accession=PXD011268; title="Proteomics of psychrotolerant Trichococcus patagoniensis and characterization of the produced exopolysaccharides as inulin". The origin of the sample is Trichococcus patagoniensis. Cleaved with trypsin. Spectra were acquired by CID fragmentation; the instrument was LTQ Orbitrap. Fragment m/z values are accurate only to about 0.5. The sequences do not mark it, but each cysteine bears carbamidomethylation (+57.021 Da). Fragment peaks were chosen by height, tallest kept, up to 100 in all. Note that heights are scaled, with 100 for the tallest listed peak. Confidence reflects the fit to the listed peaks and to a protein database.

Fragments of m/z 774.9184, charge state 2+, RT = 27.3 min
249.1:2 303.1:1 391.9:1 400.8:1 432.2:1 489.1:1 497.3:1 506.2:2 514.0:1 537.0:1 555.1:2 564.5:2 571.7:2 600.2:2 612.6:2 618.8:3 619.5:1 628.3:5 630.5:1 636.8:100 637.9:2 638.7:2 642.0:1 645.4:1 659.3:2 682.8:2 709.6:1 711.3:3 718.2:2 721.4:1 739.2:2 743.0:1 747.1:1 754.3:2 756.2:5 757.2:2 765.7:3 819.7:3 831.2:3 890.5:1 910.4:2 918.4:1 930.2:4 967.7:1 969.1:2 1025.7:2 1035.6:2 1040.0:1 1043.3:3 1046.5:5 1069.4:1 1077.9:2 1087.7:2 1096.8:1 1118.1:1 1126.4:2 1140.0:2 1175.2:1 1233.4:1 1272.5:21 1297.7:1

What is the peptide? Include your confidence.
#1 YIPEQSIVINGTSK (confidence 0.99)

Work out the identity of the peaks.
636.8 [y12++] | 765.7 [precursor-H2O++] | 930.2 [b8+] | 1043.3 [b9+] | 1046.5 [y10+] | 1272.5 [y12+]